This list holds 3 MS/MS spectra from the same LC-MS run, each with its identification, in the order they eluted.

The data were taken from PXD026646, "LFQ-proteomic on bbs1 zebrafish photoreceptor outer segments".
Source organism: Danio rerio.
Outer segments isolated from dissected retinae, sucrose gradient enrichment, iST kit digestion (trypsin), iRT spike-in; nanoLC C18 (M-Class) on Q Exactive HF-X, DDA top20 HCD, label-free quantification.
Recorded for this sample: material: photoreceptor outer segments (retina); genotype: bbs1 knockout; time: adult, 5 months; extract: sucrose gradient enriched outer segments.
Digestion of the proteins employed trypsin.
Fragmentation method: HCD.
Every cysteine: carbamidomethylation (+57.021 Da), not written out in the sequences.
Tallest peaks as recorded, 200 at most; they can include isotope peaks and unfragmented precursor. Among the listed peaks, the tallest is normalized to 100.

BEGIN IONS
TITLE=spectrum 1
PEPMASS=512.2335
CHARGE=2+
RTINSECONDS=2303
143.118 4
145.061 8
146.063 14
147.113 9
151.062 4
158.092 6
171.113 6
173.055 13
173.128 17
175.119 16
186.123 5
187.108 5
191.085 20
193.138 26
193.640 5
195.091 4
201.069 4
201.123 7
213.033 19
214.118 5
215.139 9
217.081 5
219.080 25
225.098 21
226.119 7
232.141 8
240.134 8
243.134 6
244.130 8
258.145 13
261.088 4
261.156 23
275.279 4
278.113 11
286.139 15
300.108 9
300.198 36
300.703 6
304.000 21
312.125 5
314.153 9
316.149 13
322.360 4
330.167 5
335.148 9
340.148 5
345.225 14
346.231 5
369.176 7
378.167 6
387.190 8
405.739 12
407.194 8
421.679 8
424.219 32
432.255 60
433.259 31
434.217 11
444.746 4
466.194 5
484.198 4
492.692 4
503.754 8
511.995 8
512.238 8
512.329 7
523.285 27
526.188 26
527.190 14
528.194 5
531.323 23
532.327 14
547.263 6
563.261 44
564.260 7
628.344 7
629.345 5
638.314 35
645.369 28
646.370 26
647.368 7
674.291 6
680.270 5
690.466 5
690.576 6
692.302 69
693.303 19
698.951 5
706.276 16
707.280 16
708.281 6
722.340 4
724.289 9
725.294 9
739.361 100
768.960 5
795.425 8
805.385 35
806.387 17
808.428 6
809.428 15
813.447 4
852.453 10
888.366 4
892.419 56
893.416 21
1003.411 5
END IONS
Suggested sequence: MSIEEVCR (prob. 99%)
Peak labels:
158.092  y1-NH3
175.119  y1
191.085  a2
201.069  b2-H2O
219.080  b2
314.153  b3-H2O
330.167  SIE internal
335.148  y2
434.217  y3
563.261  y4
564.260  y4+i
674.291  y5-H2O
692.302  y5
693.303  y5+i
805.385  y6
806.387  y6+i
892.419  y7
893.416  y7+i
Looks chimeric with: DGLTDVYNK (2+), giving y1 147.113, b2 173.055, y2 261.156, b3 286.139, b4 387.190, y3 424.219, y4 523.285, y5 638.314, y6 739.361

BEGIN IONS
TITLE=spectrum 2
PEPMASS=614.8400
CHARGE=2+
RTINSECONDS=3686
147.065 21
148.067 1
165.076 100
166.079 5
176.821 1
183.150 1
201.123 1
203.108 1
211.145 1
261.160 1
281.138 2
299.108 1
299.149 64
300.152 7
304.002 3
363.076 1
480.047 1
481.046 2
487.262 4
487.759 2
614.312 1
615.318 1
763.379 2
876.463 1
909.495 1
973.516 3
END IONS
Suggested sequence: VGVPLQDVM(+15.99)VR (prob. 90%)
Peak labels:
487.262  y8^2
487.759  y8^2+i
763.379  y6
876.463  y7
973.516  y8

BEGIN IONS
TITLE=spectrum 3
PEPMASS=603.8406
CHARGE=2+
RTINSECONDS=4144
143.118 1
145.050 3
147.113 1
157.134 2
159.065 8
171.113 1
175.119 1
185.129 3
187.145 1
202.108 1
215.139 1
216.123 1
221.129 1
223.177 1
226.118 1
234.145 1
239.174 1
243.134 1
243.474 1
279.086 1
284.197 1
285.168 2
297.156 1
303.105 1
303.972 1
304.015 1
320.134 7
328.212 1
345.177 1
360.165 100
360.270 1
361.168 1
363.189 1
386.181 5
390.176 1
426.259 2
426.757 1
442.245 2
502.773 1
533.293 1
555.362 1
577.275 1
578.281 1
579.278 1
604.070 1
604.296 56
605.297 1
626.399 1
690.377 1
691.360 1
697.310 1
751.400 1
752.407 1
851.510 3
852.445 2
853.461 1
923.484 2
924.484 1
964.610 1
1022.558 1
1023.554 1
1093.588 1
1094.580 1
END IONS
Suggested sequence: LAVATFAGIESK (prob. 90%)
Peak labels:
147.113  y1
157.134  a2
185.129  b2
234.145  y2
284.197  b3
345.177  y3-H2O
363.189  y3
502.773  y10-H2O^2
533.293  y5
751.400  y7
752.407  y7+i
852.445  y8
923.484  y9
924.484  y9+i
1022.558  y10
1023.554  y10+i
1093.588  y11